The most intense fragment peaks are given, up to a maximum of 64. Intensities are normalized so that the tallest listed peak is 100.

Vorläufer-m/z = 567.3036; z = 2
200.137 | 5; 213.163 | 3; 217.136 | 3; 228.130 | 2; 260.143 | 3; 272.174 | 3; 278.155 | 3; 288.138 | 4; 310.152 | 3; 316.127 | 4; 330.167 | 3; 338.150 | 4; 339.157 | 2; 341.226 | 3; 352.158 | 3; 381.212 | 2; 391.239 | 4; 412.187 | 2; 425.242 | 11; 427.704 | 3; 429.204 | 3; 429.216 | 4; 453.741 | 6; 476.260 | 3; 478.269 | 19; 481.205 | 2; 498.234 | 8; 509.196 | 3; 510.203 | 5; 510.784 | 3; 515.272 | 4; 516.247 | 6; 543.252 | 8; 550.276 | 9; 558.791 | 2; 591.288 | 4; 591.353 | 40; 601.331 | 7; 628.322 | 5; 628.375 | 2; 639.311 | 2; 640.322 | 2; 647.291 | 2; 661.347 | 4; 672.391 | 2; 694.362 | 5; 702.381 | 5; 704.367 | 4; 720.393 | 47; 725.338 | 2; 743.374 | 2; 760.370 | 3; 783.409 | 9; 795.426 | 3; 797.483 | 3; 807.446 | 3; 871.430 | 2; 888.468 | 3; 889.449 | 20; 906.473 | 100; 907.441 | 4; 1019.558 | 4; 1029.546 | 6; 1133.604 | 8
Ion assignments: 278.155 [y2 +MK], 391.239 [y3 +L], 478.269 [y4 +S], 591.353 [y5 +L], 720.393 [y6 +E], 906.473 [y7 +W], 453.741 [y7++], 1019.558 [y8 +I], 228.130 [b2 +NI], 543.252 [b4 +WE], 743.374 [b6 +LS], 260.143 [y2-H2O], 702.381 [y6-H2O], 888.468 [y7-H2O], 889.449 [y7-NH3], 639.311 [b5-NH3], 200.137 [a2], 558.791 [precursor-NH3++], 1133.604 [precursor], 316.127 [internal WE], 330.167 [internal ELS], 429.216 [internal IWE], 516.247 [internal WELS]
First choice: NIWELSLMK
Conf.: 0.99
Error: -2.1 ppm | Matched intensity: 65% | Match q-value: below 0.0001 | Species: Saccharomyces cerevisiae

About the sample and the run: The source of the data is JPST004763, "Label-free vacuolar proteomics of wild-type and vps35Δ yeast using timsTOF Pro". The specimen is from Saccharomyces cerevisiae. Sample details: strain: BY4741; material: isolated vacuoles; genotype: vps35 deletion; time: stationary phase. The peptides result from digestion with trypsin. These spectra were measured on timsTOF Pro.